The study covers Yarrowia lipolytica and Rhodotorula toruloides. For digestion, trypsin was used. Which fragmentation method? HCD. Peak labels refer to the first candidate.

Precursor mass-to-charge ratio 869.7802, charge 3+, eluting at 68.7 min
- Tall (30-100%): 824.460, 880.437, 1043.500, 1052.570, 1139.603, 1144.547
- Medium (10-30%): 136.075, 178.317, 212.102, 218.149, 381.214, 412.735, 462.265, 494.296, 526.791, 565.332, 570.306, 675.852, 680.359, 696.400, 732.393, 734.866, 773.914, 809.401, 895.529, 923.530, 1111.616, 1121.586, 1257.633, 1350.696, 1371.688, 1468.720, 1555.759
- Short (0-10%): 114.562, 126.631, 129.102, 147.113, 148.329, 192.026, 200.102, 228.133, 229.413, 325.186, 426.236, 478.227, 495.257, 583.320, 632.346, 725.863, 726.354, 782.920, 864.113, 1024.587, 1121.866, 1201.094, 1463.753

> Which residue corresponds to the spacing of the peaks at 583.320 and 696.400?
Observed 113.080, residue mass 113.084, matched to leucine or isoleucine (L/I).

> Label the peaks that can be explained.
147.113 y(1)+ | 218.149 y(2)+ | 381.214 y(3)+ | 494.296 y(4)+ | 565.332 y(5)+ | 680.359 y(6)+ | 809.401 y(7)+ | 880.437 y(8)+ | 1043.500 y(9)+ | 1144.547 y(10)+ | 1257.633 y(11)+ | 1468.720 y(13)+ | 734.866 y(13)++ | 1555.759 y(14)+ | 583.320 b(5)+ | 696.400 b(6)+ | 824.460 b(7)+ | 412.735 b(7)++ | 923.530 b(8)+ | 462.265 b(8)++ | 1052.570 b(9)+ | 526.791 b(9)++ | 1139.603 b(10)+ | 570.306 b(10)++ | 1350.696 b(12)+ | 675.852 b(12)++ | 732.393 b(13)++ | 782.920 b(14)++ | 129.102 y(1)-H2O+ | 725.863 y(13)-H2O++ | 726.354 y(13)-NH3++ | 1121.586 b(10)-H2O+ | 773.914 b(14)-H2O++ | 895.529 a(8)+ | 212.102 internal PN | 228.133 internal QV | 325.186 internal PNL | 426.236 internal PNLT | 136.075 imm(Y)

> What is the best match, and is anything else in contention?
RPLESIQVESPNLTYAEDALYAK
Posterior probability: 99%

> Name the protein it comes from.
Inositol-3-phosphate synthase (RHTO0S_16e04588g, A0A061BME0, Rhodotorula toruloides), residues 55 to 77; it is shared, with other genes numbering 2.

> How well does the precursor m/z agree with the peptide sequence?
Theory gives m/z 869.7815; the error is then -1.5 ppm.